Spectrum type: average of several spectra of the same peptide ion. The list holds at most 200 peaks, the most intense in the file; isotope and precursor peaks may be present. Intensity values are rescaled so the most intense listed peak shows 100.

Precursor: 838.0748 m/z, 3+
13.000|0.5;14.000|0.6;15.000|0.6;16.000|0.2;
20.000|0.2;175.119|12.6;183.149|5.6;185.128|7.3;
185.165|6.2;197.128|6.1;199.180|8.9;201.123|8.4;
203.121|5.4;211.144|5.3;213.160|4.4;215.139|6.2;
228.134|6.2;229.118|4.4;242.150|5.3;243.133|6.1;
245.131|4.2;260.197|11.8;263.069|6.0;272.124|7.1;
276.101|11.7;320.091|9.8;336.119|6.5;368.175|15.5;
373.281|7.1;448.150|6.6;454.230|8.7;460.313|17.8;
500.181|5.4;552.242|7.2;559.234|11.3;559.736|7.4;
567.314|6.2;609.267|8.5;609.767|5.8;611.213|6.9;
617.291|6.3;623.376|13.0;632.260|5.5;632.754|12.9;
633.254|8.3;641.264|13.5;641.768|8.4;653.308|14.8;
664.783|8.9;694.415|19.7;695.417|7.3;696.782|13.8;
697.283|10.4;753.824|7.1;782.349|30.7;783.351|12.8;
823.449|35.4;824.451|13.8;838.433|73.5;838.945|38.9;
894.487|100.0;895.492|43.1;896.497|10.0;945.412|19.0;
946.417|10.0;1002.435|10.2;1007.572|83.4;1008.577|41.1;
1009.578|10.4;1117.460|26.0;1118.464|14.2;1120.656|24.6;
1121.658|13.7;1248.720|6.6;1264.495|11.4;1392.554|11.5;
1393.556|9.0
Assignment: MVHN[Deamidated]GIEYGDM[Oxidation]QLIAEAYSLLK [0.99]
PTMs: deamidation on N4 and oxidation on M11; Formula: C111H174N26O36S2; Matched intensity: 74%; From protein: 6-phosphogluconate dehydrogenase, decarboxylating (gnd, P00350); Taxon: Escherichia coli; Order not shown by the fragments: M1-H3, N4-I6, L21-K22
What each peak is:
- IA internal, 185.128
- SL internal, 201.123
- a2, 203.121
- IE-CO internal, 215.139
- QL internal, 242.150
- IE internal, 243.133
- y2, 260.197
- DM[Oxidation] internal, 263.069
- AEA internal, 272.124
- M[Oxidation]Q internal, 276.101
- GDM[Oxidation] internal, 320.091
- YGD internal, 336.119
- b3, 368.175
- y3, 373.281
- GDM[Oxidation]Q internal, 448.150
- y4, 460.313
- b10++, 559.234
- b10++ iso1, 559.736
- y5, 623.376
- b11++, 632.754
- b11++ iso1, 633.254
- b6, 653.308
- y6, 694.415
- y6 iso1, 695.417
- b12++, 696.782
- b12++ iso1, 697.283
- b7, 782.349
- b7 iso1, 783.351
- y7, 823.449
- y7 iso1, 824.451
- y8, 894.487
- y8 iso1, 895.492
- y8 iso2, 896.497
- b8, 945.412
- b8 iso1, 946.417
- b9, 1002.435
- y9, 1007.572
- y9 iso1, 1008.577
- y9 iso2, 1009.578
- b10, 1117.460
- b10 iso1, 1118.464
- y10, 1120.656
- y10 iso1, 1121.658
- y11, 1248.720
- b11, 1264.495
- b12, 1392.554
- b12 iso1, 1393.556

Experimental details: Sample origin: Escherichia coli. The method of fragmentation was HCD.